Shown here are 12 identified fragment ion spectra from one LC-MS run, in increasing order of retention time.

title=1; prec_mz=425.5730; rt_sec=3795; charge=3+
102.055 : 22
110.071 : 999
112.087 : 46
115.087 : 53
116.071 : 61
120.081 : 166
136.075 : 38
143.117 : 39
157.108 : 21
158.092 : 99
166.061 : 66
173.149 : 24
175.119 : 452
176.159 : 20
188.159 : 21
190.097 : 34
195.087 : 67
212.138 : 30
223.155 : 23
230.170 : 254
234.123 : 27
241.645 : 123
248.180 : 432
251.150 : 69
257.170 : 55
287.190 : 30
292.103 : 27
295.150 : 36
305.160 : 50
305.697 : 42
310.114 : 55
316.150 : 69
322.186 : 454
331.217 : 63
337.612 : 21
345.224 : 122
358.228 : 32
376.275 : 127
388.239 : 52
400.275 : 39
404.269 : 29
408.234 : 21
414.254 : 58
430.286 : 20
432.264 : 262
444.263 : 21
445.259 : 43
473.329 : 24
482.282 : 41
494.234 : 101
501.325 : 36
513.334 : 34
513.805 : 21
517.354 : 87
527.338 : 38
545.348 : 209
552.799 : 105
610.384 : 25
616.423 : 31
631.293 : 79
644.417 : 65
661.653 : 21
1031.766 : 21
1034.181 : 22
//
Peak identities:
y1: 175.119
y2: 322.186
y4: 494.234
y5: 631.293
y5^2+: 316.150
b1: 331.217
b2: 432.264
b3: 545.348
b4: 644.417
y1-18: 157.108
y1-17: 158.092
y2-17: 305.160
b2-18: 414.254
b3-18: 527.338
a2: 404.269
a3: 517.354
a4: 616.423
int. HG: 195.087
int. HGD: 310.114
imm(H): 110.071
imm(R-17): 112.087
imm(F): 120.081
tag ion: 230.170
Proposed peptide: [TMT6plex]-TTLVHGDFR 99%
From protein: Acyl-CoA dehydrogenase family member 10 (Acad10, Q8K370)
Precursor neutral mass: 1273.697 Da
Residues whose order the peaks leave open: G6-D7

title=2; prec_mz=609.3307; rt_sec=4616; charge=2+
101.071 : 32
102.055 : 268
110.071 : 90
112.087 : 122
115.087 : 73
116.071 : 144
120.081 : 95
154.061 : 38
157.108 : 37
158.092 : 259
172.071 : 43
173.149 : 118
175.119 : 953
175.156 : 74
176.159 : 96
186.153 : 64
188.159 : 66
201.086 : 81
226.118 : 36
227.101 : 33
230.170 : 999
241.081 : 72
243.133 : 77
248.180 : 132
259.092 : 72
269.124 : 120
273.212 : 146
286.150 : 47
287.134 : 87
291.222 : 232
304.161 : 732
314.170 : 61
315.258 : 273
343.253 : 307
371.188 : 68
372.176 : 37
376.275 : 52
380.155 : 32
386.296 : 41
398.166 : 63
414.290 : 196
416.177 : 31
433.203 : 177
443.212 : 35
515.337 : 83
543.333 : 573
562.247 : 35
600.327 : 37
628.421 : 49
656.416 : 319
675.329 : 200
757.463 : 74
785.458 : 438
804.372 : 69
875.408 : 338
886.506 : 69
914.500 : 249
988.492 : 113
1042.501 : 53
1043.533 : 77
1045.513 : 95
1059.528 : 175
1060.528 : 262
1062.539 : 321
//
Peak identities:
y1: 175.119
y2: 304.161
y3: 433.203
y4: 562.247
y5: 675.329
y6: 804.372
y7: 875.408
b1: 343.253
b2: 414.290
b3: 543.333
b4: 656.416
b5: 785.458
b6: 914.500
y1-18: 157.108
y1-17: 158.092
y2-18: 286.150
y2-17: 287.134
y3-17: 416.177
a1: 315.258
a2: 386.296
a3: 515.337
a4: 628.421
a5: 757.463
a6: 886.506
prec-18^2+: 600.327
int. AE: 201.086
int. EE-18: 241.081
int. EL: 243.133
int. EE: 259.092
int. AEL: 314.170
int. ELE: 372.176
int. AELE: 443.212
imm(E): 102.055
imm(R-17): 112.087
tag ion: 230.170
Proposed peptide: [TMT6plex]-IAELEEER 99%
From protein: Microtubule-associated protein 1B (Map1b, P14873)
Precursor neutral mass: 1216.647 Da
Residues whose order the peaks leave open: none

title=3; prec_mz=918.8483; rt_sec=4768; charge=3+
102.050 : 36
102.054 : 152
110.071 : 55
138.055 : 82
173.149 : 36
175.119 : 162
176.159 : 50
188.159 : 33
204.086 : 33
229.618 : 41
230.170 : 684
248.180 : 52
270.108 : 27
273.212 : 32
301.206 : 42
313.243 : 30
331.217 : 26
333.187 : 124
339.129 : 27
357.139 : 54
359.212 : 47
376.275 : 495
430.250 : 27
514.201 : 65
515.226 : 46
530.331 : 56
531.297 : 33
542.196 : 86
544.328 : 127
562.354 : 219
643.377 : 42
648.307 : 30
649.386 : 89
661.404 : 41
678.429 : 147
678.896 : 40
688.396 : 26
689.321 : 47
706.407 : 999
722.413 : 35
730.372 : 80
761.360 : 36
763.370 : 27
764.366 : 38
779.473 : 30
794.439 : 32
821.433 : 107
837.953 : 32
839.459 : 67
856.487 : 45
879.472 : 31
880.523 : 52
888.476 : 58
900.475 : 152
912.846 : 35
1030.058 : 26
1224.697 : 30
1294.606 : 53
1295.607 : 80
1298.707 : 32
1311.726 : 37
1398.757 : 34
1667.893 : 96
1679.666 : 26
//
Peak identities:
y1: 175.119
y6: 678.429
y7: 779.473
y8: 880.523
y12: 1224.697
y13: 1311.726
y14: 1398.757
y17: 1667.893
b1: 359.212
b2: 430.250
b3: 531.297
b6^2+: 544.328
b8^2+: 643.377
b9^2+: 678.896
b10^2+: 722.413
b12^2+: 794.439
b13^2+: 837.953
b14^2+: 888.476
y6-17: 661.404
b14-18^2+: 879.472
b17-18^2+: 1030.058
a1: 331.217
prec-18^3+: 912.846
imm(E): 102.054
tag ion: 230.170
Proposed peptide: [TMT6plex]-EATAQK[TMT6plex]PTASSGSTVTTPPPLVR 99%
From protein: Transcriptional repressor p66 alpha (Gatad2a, Q8CHY6)
Precursor neutral mass: 2753.523 Da
Residues whose order the peaks leave open: A4-K6, P7-T8, P18-V22

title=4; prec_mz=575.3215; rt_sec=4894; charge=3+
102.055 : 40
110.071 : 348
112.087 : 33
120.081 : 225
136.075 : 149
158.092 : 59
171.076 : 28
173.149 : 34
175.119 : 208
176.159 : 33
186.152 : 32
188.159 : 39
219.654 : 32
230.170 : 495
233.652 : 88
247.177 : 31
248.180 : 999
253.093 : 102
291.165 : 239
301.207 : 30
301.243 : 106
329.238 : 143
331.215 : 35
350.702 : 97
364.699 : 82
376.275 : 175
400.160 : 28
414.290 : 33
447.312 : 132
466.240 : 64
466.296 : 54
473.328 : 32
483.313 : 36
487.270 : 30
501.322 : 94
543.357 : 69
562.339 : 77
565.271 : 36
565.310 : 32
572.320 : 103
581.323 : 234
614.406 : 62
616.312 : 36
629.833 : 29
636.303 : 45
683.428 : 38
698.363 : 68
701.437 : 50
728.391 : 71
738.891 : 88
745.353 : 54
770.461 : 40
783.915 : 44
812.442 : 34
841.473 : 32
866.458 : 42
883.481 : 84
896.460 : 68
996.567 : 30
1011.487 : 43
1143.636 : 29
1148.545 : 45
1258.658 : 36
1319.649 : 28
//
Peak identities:
y1: 376.275
y2: 447.312
y3: 562.339
b1: 301.207
b2: 414.290
b3: 501.322
b4: 614.406
b5: 701.437
b3-18: 483.313
b5-18: 683.428
b6-18: 770.461
a3: 473.328
tag ion: 230.170
Proposed peptide: [TMT6plex]-ALSLSSADSTDAK[TMT6plex] 90%
From protein: Protein PRRC2B (Prrc2b, Q7TPM1)
Precursor neutral mass: 1722.943 Da
Residues whose order the peaks leave open: S6-T10

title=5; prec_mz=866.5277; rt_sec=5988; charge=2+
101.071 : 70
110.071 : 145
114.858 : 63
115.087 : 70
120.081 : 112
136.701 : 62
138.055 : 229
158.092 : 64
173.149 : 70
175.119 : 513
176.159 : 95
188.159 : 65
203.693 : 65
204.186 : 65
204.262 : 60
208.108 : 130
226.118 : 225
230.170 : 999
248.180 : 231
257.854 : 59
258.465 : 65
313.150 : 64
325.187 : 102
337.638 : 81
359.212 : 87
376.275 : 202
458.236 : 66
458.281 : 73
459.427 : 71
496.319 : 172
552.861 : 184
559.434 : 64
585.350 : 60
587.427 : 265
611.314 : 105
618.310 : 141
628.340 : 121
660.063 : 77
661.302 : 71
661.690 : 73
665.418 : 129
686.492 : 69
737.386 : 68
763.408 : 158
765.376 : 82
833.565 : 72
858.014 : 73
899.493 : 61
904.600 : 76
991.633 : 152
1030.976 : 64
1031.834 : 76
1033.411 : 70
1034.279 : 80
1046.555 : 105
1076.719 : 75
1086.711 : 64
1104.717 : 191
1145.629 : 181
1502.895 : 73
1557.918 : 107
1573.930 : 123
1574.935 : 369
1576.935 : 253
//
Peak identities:
y1: 175.119
y5: 628.340
y8: 899.493
y9: 1046.555
y10: 1145.629
b1: 587.427
b2: 686.492
b3: 833.565
b4: 904.600
b5: 991.633
b5^2+: 496.319
b6: 1104.717
b6^2+: 552.861
b8^2+: 665.418
y1-17: 158.092
y5-17: 611.314
b6-18: 1086.711
a1: 559.434
a6: 1076.719
prec-17^2+: 858.014
int. PQV: 325.187
imm(Q): 101.071
imm(F): 120.081
tag ion: 230.170
Proposed peptide: [TMT6plex]-K[TMT6plex]VFASLPQVER 99%
From protein: WD repeat-containing protein 1 (Wdr1, O88342)
Precursor neutral mass: 1731.041 Da
Residues whose order the peaks leave open: P7-Q8, V9-E10

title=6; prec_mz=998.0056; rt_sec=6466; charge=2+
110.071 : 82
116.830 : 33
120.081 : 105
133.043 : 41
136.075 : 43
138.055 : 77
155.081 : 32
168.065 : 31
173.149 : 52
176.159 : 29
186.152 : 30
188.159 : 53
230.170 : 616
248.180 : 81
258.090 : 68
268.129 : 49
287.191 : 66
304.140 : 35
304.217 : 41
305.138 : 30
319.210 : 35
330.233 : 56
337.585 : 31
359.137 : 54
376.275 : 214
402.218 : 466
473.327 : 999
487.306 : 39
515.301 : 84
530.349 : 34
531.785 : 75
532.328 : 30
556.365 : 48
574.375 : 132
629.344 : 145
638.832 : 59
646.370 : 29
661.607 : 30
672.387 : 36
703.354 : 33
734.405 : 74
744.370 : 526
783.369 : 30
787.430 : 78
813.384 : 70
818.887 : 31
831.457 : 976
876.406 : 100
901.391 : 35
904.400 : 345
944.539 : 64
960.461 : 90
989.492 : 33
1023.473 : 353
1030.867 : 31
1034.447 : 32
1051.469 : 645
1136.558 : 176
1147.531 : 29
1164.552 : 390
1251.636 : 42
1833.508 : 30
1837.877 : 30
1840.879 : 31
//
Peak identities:
y1: 376.275
y2: 473.327
y3: 574.375
y4: 734.405
y5: 831.457
y6: 944.539
y8: 1251.636
b1: 287.191
b2: 402.218
b3: 515.301
b4: 629.344
b5: 744.370
b6: 904.400
b7: 1051.469
b8: 1164.552
y3-18: 556.365
b7-17: 1034.447
b8-17: 1147.531
a3: 487.306
a6: 876.406
a7: 1023.473
a8: 1136.558
prec-17^2+: 989.492
int. PC[Carbamidomethyl]: 258.090
int. PC[Carbamidomethyl]T: 359.137
imm(F): 120.081
imm(C(cam)): 133.043
tag ion: 230.170
Proposed peptide: [TMT6plex]-GDLNDC[Carbamidomethyl]FIPC[Carbamidomethyl]TPK[TMT6plex] 99%
From protein: C-1-tetrahydrofolate synthase, cytoplasmic (Mthfd1, Q922D8)
Precursor neutral mass: 1993.997 Da
Residues whose order the peaks leave open: none

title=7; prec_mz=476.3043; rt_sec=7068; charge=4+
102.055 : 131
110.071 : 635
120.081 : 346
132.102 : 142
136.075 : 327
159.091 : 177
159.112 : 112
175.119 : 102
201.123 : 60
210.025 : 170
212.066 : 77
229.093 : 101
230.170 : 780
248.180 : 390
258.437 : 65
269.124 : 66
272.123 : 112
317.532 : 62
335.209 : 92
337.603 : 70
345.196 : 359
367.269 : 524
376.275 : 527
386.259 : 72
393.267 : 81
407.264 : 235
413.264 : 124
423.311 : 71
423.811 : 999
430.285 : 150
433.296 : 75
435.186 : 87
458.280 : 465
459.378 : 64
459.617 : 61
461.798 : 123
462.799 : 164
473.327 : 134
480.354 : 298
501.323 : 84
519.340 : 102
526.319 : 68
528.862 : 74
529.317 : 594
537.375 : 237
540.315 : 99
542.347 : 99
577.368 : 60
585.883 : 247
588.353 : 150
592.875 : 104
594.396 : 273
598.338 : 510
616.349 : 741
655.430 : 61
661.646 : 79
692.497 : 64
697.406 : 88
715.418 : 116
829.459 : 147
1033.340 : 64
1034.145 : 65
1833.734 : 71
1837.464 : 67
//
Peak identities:
y1: 376.275
y2^2+: 367.269
y3^2+: 423.811
y4^2+: 480.354
y5^2+: 537.375
y6^2+: 594.396
b1: 345.196
b2: 458.280
b3: 529.317
b4: 616.349
b5: 715.418
b6: 829.459
y5-17^2+: 528.862
y6-17^2+: 585.883
b4-18: 598.338
b5-18: 697.406
a2: 430.285
a3: 501.323
a4: 588.353
int. NN: 229.093
tag ion: 230.170
Proposed peptide: [TMT6plex]-DLASVNNLLK[TMT6plex]K[TMT6plex] 99%
From protein: Spectrin alpha chain, non-erythrocytic 1 (Sptan1, P16546)
Precursor neutral mass: 1901.188 Da
Residues whose order the peaks leave open: none

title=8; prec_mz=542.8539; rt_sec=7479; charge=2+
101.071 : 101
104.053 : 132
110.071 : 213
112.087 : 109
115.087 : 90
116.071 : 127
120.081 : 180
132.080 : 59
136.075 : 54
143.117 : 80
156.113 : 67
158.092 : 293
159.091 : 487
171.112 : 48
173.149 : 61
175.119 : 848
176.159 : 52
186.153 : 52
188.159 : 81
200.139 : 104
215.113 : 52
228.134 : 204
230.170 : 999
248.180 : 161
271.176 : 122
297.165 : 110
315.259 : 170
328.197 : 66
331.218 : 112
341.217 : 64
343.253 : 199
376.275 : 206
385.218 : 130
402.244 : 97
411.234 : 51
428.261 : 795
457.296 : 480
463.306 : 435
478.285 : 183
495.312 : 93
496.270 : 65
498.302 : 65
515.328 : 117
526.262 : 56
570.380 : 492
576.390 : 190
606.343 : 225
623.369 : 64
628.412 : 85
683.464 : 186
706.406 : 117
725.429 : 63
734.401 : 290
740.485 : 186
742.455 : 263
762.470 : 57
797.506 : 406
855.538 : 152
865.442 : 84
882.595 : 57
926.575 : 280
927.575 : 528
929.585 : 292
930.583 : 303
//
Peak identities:
y1: 175.119
y4: 402.244
y5: 515.328
y6: 628.412
y7: 742.455
b1: 343.253
b2: 457.296
b3: 570.380
b4: 683.464
b5: 740.485
b6: 797.506
y1-17: 158.092
y2-17: 271.176
y3-17: 328.197
y4-17: 385.218
y5-17: 498.302
y7-17: 725.429
a1: 315.259
int. LGG: 228.134
int. NIL: 341.217
imm(R-17): 112.087
tag ion: 230.170
Proposed peptide: [TMT6plex]-LNILGGLR 99%
From protein: Mitochondrial adenyl nucleotide antiporter SLC25A23 (Slc25a23, Q6GQS1)
Precursor neutral mass: 1083.693 Da
Residues whose order the peaks leave open: none

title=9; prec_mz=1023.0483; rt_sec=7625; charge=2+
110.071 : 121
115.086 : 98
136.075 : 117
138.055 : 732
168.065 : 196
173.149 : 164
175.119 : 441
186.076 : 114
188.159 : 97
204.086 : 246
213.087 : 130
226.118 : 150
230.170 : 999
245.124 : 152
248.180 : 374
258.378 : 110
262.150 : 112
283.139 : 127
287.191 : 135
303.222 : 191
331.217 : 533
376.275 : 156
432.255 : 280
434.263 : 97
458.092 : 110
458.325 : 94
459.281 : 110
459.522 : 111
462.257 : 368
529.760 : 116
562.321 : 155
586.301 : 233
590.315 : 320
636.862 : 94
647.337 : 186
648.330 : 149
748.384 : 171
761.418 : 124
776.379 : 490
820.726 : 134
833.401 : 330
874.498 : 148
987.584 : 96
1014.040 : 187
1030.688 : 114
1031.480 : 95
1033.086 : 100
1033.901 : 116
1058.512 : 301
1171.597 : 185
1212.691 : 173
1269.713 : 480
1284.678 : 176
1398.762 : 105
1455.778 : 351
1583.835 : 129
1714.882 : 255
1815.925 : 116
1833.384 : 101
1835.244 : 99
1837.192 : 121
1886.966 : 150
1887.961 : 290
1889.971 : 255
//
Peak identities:
y1: 175.119
y2: 262.150
y4: 432.255
y6: 648.330
y7: 761.418
y8: 874.498
y9: 987.584
y11: 1212.691
y12: 1269.713
y13: 1398.762
y14: 1455.778
y15: 1583.835
y16: 1714.882
b1: 331.217
b2: 462.257
b3: 590.315
b4: 647.337
b5: 776.379
b6: 833.401
b8: 1058.512
b9: 1171.597
b10: 1284.678
y2-17: 245.124
a1: 303.222
a2: 434.263
a3: 562.321
a5: 748.384
prec-18^2+: 1014.040
int. PQ: 226.118
int. GPQ: 283.139
tag ion: 230.170
Proposed peptide: [TMT6plex]-TMQGEGPQLLLSEAVSR 99%
From protein: Large proline-rich protein BAG6 (Bag6, Q9Z1R2)
Precursor neutral mass: 2044.082 Da
Residues whose order the peaks leave open: P7-Q8, S12-E13, A14-V15

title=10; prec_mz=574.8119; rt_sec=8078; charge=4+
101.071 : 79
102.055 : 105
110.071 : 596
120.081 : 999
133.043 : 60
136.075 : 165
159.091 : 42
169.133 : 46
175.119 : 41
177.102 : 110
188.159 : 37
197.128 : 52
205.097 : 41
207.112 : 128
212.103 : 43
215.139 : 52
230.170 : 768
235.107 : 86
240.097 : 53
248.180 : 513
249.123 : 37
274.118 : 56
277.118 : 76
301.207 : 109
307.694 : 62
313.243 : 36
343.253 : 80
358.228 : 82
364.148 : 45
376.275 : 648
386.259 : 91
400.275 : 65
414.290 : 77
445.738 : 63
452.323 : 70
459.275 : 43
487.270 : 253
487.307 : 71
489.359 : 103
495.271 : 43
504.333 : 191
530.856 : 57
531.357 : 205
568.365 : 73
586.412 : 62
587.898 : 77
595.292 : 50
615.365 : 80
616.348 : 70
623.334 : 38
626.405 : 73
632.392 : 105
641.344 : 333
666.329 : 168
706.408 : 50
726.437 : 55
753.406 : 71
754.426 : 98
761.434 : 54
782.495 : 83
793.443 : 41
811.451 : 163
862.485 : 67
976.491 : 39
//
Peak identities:
y1: 376.275
y2: 504.333
y3: 632.392
y4: 761.434
y5: 862.485
b1: 358.228
b2: 487.270
b4: 641.344
b5: 754.426
b6: 811.451
y2-17: 487.307
y3-17: 615.365
b4-18: 623.334
b6-18: 793.443
a2: 459.275
a5: 726.437
int. SFE: 364.148
imm(Q): 101.071
imm(E): 102.055
imm(F): 120.081
tag ion: 230.170
Proposed peptide: [TMT6plex]-QEPGLGFSFELTEQQK[TMT6plex] 99%
From protein: Medium-chain specific acyl-CoA dehydrogenase, mitochondrial (Acadm, P45952)
Precursor neutral mass: 2295.218 Da
Residues whose order the peaks leave open: P3-G4, F7-L11

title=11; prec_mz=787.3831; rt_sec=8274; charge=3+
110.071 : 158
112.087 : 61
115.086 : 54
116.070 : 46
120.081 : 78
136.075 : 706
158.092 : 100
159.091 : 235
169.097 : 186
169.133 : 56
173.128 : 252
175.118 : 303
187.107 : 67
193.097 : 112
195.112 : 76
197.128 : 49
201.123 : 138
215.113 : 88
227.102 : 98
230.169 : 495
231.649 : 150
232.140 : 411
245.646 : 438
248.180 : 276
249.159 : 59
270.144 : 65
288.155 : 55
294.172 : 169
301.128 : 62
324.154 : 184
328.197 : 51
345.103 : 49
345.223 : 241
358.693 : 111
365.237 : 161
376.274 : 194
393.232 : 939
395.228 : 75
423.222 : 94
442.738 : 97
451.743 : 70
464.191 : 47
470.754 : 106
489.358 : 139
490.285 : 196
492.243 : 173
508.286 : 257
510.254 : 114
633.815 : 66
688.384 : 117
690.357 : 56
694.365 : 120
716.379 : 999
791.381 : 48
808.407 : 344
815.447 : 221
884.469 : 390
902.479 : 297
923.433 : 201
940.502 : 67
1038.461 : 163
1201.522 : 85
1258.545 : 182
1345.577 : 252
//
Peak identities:
y1: 175.118
y2: 232.140
y3: 345.223
y4: 508.286
y5: 694.365
y6: 808.407
y7: 923.433
y8: 1038.461
y9: 1201.522
y10: 1258.545
y11: 1345.577
b1: 393.232
b2: 490.285
b4: 716.379
b5: 815.447
b6: 902.479
y1-17: 158.092
y2-17: 215.113
y3-17: 328.197
y6-17: 791.381
b6-18: 884.469
a1: 365.237
a4: 688.384
int. VS-18: 169.097
int. SI-28: 173.128
int. VS: 187.107
int. PP: 195.112
int. SI: 201.123
int. PE: 227.102
int. SIS-18: 270.144
int. SIS: 288.155
int. NW: 301.128
int. PPE: 324.154
int. DDN: 345.103
int. PPEV: 423.222
int. NWY: 464.191
int. PPEVS: 510.254
imm(R-17): 112.087
imm(Y): 136.075
imm(W): 159.091
tag ion: 230.169
Proposed peptide: [TMT6plex]-YPPEVSISGYDDNWYLGR 99%
From protein: Nectin-2 (Nectin2, P32507)
Precursor neutral mass: 2359.127 Da
Residues whose order the peaks leave open: P3-E4

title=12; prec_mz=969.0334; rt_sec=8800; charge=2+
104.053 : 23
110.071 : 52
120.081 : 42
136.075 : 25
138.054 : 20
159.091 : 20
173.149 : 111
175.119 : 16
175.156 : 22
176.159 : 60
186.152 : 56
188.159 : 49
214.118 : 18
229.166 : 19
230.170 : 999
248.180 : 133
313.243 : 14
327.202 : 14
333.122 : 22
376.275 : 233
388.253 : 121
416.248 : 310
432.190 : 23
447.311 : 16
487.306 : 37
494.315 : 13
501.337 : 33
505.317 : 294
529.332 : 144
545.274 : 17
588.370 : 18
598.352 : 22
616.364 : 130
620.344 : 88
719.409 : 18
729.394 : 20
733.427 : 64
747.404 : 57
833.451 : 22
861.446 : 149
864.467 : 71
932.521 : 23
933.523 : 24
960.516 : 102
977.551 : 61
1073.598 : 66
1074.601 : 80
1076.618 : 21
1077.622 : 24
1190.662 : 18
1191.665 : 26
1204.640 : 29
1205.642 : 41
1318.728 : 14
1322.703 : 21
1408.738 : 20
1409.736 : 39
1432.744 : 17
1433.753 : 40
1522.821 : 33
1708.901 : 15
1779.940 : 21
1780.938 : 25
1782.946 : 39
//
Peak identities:
y1: 376.275
y2: 505.317
y3: 620.344
y4: 733.427
y5: 864.467
y6: 977.551
y7: 1076.618
y8: 1190.662
y10: 1408.738
b1: 416.248
b2: 529.332
b3: 616.364
b4: 747.404
b5: 861.446
b6: 960.516
b7: 1073.598
b8: 1204.640
b10: 1432.744
y2-18: 487.306
b3-18: 598.352
b4-18: 729.394
a1: 388.253
a2: 501.337
a3: 588.370
a4: 719.409
a5: 833.451
a6: 932.521
int. NV: 214.118
int. NVL: 327.202
int. SMN: 333.122
int. SMNV: 432.190
imm(M): 104.053
imm(W): 159.091
tag ion: 230.170
a6 iso1: 933.523
b7 iso1: 1074.601
y7 iso1: 1077.622
y8 iso1: 1191.665
b8 iso1: 1205.642
Proposed peptide: [TMT6plex]-WLSMNVLMLDEK[TMT6plex] 99%
From protein: Glycine amidinotransferase, mitochondrial (Gatm, Q9D964)
Precursor neutral mass: 1936.052 Da
Residues whose order the peaks leave open: none

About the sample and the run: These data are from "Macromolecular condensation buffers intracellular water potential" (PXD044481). Organism: Mus musculus. Sample details: material: primary lung fibroblasts; tmt channels: control, hypoosmotic, hyperosmotic, low temperature, high temperature (duplicates) mixed in one run. Digestion was done with trypsin. Instrument = Q Exactive; fragmentation = HCD.